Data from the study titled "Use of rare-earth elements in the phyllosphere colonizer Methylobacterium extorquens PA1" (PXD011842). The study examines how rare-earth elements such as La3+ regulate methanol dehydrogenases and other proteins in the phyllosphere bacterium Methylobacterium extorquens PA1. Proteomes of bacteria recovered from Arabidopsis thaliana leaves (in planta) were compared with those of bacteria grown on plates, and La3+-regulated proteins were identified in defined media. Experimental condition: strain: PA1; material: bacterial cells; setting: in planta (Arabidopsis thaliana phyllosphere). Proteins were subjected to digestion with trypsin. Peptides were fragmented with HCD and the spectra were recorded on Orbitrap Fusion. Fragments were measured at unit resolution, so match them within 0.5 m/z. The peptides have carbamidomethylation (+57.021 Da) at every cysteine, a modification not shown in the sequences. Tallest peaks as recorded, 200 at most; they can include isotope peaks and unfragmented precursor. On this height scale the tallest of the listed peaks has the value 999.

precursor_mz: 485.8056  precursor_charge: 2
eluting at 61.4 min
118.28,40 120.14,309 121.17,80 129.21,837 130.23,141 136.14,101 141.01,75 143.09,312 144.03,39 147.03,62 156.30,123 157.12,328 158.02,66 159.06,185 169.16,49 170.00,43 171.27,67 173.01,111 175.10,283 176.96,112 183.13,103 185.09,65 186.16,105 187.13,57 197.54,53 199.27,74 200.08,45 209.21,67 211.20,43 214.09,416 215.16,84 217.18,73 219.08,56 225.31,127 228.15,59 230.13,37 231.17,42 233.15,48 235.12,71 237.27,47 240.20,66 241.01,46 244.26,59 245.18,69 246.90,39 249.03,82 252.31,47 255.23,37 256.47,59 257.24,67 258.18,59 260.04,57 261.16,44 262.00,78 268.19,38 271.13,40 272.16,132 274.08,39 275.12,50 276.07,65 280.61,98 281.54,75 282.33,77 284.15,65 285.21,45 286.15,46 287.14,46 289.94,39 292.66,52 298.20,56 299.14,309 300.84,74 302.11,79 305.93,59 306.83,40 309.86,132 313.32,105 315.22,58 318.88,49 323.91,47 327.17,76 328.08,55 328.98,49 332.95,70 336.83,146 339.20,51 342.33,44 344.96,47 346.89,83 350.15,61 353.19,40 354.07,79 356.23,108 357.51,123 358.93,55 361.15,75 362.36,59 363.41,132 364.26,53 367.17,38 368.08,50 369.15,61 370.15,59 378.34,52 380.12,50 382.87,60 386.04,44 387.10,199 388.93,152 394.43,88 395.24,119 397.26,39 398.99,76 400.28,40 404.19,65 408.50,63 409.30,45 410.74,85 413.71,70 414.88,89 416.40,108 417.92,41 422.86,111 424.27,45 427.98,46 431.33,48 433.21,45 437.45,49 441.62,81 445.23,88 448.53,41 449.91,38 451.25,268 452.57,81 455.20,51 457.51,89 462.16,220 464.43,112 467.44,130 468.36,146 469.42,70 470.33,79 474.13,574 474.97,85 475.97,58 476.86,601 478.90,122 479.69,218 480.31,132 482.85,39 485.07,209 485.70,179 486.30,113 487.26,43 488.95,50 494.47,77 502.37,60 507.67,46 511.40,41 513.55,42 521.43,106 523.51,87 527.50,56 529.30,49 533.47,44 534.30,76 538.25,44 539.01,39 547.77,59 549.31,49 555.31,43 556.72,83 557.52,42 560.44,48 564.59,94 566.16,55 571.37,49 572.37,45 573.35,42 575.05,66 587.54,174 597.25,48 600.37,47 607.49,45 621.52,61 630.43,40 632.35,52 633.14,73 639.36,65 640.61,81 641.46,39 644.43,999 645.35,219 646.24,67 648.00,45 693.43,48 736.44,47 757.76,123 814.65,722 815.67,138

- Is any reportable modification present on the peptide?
  No, nothing to report.

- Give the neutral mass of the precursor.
  Using (m/z − 1.00728) × 2, the mass is 969.597 Da.

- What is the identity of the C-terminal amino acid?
  Arginine (R)

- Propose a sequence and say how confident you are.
  GVGLGLSIVR
Certainty: high, 99%

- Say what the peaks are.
  129.21 a2 | 157.12 b2 | 175.10 y1 | 186.16 a3 | 214.09 b3 | 299.14 a4 | 327.17 b4 | 387.10 y3 | 474.13 y4 | 474.97 y4 iso1 | 476.86 p-H2O²⁺ | 587.54 y5 | 644.43 y6 | 645.35 y6 iso1 | 814.65 y8 | 815.67 y8 iso1

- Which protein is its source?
  histidine kinase (TK0001_0898, A0A2N9AK15), residues 791 to 800 (not unique: other genes encoding it, 2).